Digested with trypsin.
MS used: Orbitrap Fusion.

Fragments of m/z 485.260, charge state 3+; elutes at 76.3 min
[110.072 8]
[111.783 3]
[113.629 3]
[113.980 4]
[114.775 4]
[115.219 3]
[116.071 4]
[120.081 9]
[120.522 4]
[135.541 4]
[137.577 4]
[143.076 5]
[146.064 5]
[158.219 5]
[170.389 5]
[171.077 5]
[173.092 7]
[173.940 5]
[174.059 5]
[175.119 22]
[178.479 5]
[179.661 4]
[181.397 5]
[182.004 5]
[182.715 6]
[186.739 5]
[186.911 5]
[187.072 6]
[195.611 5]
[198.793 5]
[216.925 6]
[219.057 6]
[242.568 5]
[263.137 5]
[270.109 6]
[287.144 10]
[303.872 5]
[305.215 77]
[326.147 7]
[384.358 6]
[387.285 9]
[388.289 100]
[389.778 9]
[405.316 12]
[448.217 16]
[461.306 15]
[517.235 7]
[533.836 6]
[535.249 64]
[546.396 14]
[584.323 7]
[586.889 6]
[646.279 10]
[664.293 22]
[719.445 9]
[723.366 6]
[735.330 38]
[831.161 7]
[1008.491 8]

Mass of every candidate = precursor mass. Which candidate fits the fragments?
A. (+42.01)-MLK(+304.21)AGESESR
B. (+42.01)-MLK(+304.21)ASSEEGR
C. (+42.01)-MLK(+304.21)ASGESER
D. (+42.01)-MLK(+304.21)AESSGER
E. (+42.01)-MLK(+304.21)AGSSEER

Best fit: D
Looking at matched b and y ions, we get 7 for A, 7 for B, 7 for C, 9 for D and 7 for E.

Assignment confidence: high
Peak labels:
146.064 a1+
174.059 b1+
175.119 y1+
287.144 b2+
305.215 whole tag
448.217 y4+
517.235 y5-H2O+
535.249 y5+
584.323 y8++
646.279 y6-H2O+
664.293 y6+
719.445 b3+
735.330 y7+